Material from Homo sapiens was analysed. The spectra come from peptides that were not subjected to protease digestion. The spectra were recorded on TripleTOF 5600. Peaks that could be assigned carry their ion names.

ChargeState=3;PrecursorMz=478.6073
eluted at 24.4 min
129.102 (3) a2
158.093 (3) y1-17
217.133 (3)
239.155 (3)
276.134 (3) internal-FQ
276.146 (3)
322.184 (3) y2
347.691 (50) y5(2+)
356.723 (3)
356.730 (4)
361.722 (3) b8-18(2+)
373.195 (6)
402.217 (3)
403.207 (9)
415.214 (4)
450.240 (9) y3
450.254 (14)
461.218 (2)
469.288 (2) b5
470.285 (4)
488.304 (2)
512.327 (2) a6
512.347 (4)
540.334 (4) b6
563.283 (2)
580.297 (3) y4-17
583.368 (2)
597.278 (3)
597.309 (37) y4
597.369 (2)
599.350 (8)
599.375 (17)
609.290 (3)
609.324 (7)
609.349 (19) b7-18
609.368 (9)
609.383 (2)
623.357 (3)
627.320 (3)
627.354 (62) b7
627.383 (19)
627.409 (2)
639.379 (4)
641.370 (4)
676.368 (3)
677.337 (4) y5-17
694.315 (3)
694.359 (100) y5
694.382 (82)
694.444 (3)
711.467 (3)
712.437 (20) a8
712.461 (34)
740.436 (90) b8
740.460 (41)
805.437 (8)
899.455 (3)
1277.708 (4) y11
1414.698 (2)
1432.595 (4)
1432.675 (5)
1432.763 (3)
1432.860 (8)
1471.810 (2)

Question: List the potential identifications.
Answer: GVVRGASIPFQFR
Match confidence: 99%

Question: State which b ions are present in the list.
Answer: b5, b6, b7 and b8.